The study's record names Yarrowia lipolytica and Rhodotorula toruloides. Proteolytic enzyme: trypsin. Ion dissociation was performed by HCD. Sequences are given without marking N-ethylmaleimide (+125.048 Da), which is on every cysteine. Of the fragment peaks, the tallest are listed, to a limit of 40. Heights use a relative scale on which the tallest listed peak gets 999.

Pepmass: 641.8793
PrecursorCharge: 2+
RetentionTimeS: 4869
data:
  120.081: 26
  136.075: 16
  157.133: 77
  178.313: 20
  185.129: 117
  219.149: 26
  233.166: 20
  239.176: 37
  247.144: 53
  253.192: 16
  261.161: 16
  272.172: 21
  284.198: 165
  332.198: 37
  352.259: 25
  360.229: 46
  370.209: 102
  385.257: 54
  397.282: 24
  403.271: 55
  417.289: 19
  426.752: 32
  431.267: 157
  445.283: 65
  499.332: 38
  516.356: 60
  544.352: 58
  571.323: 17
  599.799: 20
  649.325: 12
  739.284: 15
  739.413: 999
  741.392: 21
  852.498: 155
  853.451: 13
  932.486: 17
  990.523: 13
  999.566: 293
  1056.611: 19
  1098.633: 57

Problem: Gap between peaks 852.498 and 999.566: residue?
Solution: Measured gap 147.068 versus residue mass 147.068: a match to phenylalanine (F).

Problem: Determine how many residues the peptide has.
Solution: Length: 12 residues.

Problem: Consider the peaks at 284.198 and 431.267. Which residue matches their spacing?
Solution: Gap 147.069: phenylalanine (F), residue mass 147.068.

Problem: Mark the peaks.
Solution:
120.08,immonium F
157.13,a2
185.13,b2
219.15,internal VF-CO
233.17,internal FL-CO
247.14,internal VF
261.16,internal FL
272.17,y2
284.20,b3
360.23,internal LVF
370.21,y7²⁺
385.26,y3
403.27,a4
426.75,y8²⁺
431.27,b4
516.36,a5
544.35,b5
571.32,y5
739.41,y7
852.50,y8
999.57,y9
1098.63,y10

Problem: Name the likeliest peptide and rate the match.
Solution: {"ALVFLPAADIPR": "near certain, 99%"}

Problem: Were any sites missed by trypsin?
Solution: Count: 0.